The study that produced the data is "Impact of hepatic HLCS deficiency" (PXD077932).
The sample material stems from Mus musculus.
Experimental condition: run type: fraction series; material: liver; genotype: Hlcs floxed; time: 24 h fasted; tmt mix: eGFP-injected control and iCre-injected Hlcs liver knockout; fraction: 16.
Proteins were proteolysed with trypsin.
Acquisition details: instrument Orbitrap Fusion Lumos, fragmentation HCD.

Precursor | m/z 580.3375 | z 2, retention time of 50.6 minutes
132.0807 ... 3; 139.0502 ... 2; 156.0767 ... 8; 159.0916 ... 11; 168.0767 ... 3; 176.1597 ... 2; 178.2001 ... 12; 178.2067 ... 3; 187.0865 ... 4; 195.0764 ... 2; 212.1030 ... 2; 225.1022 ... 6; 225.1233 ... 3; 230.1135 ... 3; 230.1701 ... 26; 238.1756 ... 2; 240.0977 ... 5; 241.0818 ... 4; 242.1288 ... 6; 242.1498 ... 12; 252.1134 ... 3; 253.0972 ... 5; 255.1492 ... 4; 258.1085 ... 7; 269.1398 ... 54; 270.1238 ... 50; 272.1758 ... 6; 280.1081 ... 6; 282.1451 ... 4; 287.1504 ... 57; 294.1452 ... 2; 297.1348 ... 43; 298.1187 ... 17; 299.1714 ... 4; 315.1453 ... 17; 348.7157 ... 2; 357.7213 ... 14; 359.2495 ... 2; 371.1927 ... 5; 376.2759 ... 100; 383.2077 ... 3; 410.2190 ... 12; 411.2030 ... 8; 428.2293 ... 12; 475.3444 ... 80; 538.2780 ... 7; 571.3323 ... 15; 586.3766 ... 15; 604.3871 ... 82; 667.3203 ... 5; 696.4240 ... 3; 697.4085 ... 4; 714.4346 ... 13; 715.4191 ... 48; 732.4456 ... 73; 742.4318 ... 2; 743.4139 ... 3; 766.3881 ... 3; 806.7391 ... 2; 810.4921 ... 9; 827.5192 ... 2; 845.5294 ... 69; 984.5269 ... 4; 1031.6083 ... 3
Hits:
1) QWLQEVK[+229.1629] [0.99]
Share of listed intensity explained: 77%; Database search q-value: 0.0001; Source protein: Aspartate aminotransferase, mitochondrial (Got2, P05202); Protein's organism: Mus musculus; Measured neutral mass: 1158.660 Da; Residues the ladder does not order: none
Fragment matches:
376.2759,y1
604.3871,y3
475.3444,y2
732.4456,y4
845.5294,y5
287.1504,a2
715.4191,y4-NH3
297.1348,b2-H2O
230.1701,tag ion
315.1453,b2
298.1187,b2-NH3
586.3766,y3-H2O
571.3323,p-H2O++
357.7213,y4-H2O++
714.4346,y4-H2O
410.2190,b3-H2O
428.2293,b3
242.1498,internal LQ
159.0916,Imm-W
411.2030,b3-NH3
258.1085,internal QE
538.2780,b4-H2O
371.1927,internal LQE
667.3203,b5-H2O
240.0977,internal QE-H2O
1031.6083,y6
766.3881,b6-H2O
230.1135,internal QE-CO
827.5192,y5-H2O
359.2495,y1-NH3